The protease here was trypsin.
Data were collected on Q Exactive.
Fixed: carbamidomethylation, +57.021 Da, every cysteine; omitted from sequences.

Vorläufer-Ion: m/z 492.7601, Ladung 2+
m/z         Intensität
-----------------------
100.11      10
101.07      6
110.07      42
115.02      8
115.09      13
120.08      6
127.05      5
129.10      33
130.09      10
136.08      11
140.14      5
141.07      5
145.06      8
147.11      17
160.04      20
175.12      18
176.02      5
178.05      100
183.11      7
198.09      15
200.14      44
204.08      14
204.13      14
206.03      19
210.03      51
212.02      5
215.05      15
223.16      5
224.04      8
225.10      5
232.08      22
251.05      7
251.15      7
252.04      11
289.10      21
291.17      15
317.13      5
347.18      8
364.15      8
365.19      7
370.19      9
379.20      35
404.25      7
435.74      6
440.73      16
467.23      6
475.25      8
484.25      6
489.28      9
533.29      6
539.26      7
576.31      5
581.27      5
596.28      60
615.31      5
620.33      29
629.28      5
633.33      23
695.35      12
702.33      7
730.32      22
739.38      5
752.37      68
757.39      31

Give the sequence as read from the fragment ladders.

From precursor m/z 492.7601 and charge 2+, the neutral mass comes to 983.506 Da.

y series read C-terminus first; origin at water plus a proton (19.018):
y1 147.11: +128.09 = K
y2 204.13: +57.02 = G
y3 291.17: +87.04 = S
y4 404.25: +113.08 = L/I
y5 533.29: +129.04 = E
y6 620.33: +87.04 = S
y7 757.39: +137.06 = H
Whole peptide (MH+) minus the last y ion: 227.12 = perhaps A + R, or L/I + N, or Q + V (order unknown)

b series, N-terminal residue first, counted from a proton (1.007):
b? 365.19: +364.18 = a gap, not read here
b? 581.27: +216.08 = perhaps D + T, or E + S (order unknown)

Combined: <227.12>HSELSGK. These steps give only the mass of each gap. L stands for leucine or isoleucine, which have the same mass.

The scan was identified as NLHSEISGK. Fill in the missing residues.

- NL: calculated 227.127, observed 227.12
Calculated mass 983.504 Da; observed 983.506 Da.

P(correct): 0.99
Ions assigned: y1 +K at 147.11; y2 +G at 204.13; y3 +S at 291.17; y4 +I at 404.25; y5 +E at 533.29; y6 +S at 620.33; y7 +H at 757.39; y7++ at 379.20; y8++ +L at 435.74; b3 +NLH at 365.19; b5 +SE at 581.27; y1-H2O at 129.10; y1-NH3 at 130.09; y7-H2O at 739.38; y7-H2O++ at 370.19; b3-H2O at 347.18; a2 at 200.14; precursor-NH3++ at 484.25; internal LHSE at 467.23; Imm-H at 110.07